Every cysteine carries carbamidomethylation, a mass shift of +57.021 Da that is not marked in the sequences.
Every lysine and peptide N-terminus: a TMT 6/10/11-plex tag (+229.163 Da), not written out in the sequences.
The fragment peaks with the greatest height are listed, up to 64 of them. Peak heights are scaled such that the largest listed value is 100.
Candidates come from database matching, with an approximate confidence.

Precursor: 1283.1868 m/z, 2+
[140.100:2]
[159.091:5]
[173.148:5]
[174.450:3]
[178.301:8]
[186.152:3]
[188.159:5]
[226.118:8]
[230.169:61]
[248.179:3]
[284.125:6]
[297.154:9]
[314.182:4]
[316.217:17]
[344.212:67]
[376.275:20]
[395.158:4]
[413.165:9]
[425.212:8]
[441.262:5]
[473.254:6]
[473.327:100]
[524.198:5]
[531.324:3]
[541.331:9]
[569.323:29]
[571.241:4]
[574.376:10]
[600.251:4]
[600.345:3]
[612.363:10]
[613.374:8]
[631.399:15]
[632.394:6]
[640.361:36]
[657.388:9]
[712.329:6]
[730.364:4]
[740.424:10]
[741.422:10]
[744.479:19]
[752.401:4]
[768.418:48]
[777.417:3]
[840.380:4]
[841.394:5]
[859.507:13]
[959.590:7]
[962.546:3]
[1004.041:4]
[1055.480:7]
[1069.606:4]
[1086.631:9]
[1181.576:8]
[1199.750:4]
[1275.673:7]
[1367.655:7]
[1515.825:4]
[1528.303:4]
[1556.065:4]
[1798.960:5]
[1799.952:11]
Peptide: NPQAQPGEEWLQVDLGTPK
Probability: 0.99
Modifications: only the fixed ones
Monoisotopic mass: 2564.3640 Da
Matched intensity: 74%
Cleavages seen: 12 of 18
From protein: Neuropilin-2 (Nrp2, O35375)
Residues: 478-496
Species: Mus musculus
Peak identities: 473.327 = y(2); 344.212 = b(1); 230.169 = tag ion; 768.418 = b(5); 640.361 = b(4); 569.323 = b(3); 376.275 = y(1); 744.479 = y(5); 316.217 = a(1); 631.399 = y(4); 859.507 = y(6); 574.376 = y(3); 612.363 = a(4); 740.424 = a(5); 413.165 = int PGEE; 1086.631 = y(8); 541.331 = a(3); 297.154 = int PQA; 425.212 = int PQAQ; 226.118 = int PQ; 284.125 = int PGE; 712.329 = int PGEEWL; 441.262 = b(2); 159.091 = Imm-W; 1069.606 = y(8)-NH3

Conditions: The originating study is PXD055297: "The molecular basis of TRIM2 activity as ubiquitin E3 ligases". The study's record names Homo sapiens and Mus musculus. Experimental condition: method: TMT isobaric labelling, high pH reversed-phase fractionation, nanoLC-MS/MS DDA; fraction: fraction 11. Cleaved with trypsin. Fragment ions were generated by HCD.